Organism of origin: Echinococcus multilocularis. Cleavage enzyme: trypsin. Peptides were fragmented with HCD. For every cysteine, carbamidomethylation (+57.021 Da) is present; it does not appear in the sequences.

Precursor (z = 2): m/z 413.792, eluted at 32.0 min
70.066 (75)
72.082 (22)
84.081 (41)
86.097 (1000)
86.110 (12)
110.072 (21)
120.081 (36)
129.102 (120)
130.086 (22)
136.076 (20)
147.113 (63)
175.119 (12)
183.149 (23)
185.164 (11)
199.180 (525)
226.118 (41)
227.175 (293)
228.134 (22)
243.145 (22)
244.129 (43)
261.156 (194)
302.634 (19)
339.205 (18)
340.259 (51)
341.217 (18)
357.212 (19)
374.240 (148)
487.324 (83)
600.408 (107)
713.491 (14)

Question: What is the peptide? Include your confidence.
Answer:
- LLIILNK - 0.99

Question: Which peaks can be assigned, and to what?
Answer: y1 at 147.11, y2 at 261.16, y3 at 374.24, y4 at 487.32, y5 at 600.41, y6 at 713.49, b2 at 227.18, b3 at 340.26, y1-H2O at 129.10, y1-NH3 at 130.09, y2-H2O at 243.15, y2-NH3 at 244.13, y3-NH3 at 357.21, a2 at 199.18, internal-LN at 228.13, internal-ILN at 341.22, imm K-NH3 at 84.08, imm L/I at 86.10

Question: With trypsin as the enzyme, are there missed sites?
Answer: Zero missed sites.

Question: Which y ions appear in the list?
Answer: y1, y2, y3, y4, y5 and y6.

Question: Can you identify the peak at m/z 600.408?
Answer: Identity of m/z 600.408: y5 - the last 5 residues (IILNK), charge 1+.

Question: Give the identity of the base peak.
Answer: Peak m/z 86.097 -> imm L/I: the immonium ion of leucine or isoleucine.